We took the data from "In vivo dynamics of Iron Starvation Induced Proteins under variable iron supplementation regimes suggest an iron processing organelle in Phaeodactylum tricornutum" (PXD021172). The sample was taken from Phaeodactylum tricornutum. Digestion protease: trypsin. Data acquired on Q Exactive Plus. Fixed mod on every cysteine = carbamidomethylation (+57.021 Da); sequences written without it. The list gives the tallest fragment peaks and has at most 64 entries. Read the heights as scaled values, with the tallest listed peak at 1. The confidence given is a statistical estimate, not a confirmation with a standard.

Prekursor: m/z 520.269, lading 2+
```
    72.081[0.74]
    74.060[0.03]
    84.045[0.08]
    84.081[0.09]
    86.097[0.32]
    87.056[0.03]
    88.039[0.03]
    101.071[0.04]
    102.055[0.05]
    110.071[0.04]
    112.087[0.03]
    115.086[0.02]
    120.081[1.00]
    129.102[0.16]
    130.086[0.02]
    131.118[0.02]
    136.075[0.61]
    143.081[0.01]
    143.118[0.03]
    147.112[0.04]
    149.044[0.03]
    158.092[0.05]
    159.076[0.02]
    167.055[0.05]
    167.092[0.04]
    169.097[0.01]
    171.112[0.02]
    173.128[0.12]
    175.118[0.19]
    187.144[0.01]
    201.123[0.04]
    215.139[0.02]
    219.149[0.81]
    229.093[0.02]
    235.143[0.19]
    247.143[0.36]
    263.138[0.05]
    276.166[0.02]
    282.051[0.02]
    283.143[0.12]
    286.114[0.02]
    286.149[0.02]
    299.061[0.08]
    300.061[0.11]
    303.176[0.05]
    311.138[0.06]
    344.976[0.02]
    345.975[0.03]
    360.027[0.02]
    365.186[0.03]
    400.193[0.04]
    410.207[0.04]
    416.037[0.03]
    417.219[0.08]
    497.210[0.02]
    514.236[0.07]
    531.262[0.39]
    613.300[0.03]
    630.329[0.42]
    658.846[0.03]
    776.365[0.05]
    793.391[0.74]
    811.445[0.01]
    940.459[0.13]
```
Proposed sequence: VFYVNNGAR
Match probability: 0.99
PTMs: none
Explained intensity: 78%
Bonds covered: 7 of 8
Protein: Geranylgeranyl diphosphate reductase, chloroplastic (PTTT1_LOCUS1495, A0A8J9T4A5)
Species: Phaeodactylum tricornutum
Neutral mass: 1038.523 Da
Stretches of unproven order: G7-A8
What each peak is:
```
    72.081[0.74] = Imm-V
    74.060[0.03] = ?
    84.045[0.08] = ?
    84.081[0.09] = ?
    86.097[0.32] = ?
    87.056[0.03] = Imm-N
    88.039[0.03] = ?
    101.071[0.04] = ?
    102.055[0.05] = ?
    110.071[0.04] = ?
    112.087[0.03] = Imm-R-NH3
    115.086[0.02] = ?
    120.081[1.00] = Imm-F
    129.102[0.16] = ?
    130.086[0.02] = ?
    131.118[0.02] = ?
    136.075[0.61] = Imm-Y
    143.081[0.01] = ?
    143.118[0.03] = ?
    147.112[0.04] = ?
    149.044[0.03] = ?
    158.092[0.05] = y1-NH3
    159.076[0.02] = ?
    167.055[0.05] = ?
    167.092[0.04] = ?
    169.097[0.01] = ?
    171.112[0.02] = ?
    173.128[0.12] = ?
    175.118[0.19] = y1
    187.144[0.01] = ?
    201.123[0.04] = ?
    215.139[0.02] = ?
    219.149[0.81] = a2
    229.093[0.02] = internal NN
    235.143[0.19] = internal YV-CO
    247.143[0.36] = b2
    263.138[0.05] = internal YV
    276.166[0.02] = ?
    282.051[0.02] = ?
    283.143[0.12] = internal FY-CO
    286.114[0.02] = internal NNG
    286.149[0.02] = y3-NH3
    299.061[0.08] = ?
    300.061[0.11] = ?
    303.176[0.05] = y3
    311.138[0.06] = internal FY
    344.976[0.02] = ?
    345.975[0.03] = ?
    360.027[0.02] = ?
    365.186[0.03] = ?
    400.193[0.04] = y4-NH3
    410.207[0.04] = b3
    416.037[0.03] = ?
    417.219[0.08] = y4
    497.210[0.02] = ?
    514.236[0.07] = y5-NH3
    531.262[0.39] = y5
    613.300[0.03] = y6-NH3
    630.329[0.42] = y6
    658.846[0.03] = ?
    776.365[0.05] = b7-H2O
    793.391[0.74] = y7
    811.445[0.01] = ?
    940.459[0.13] = y8
```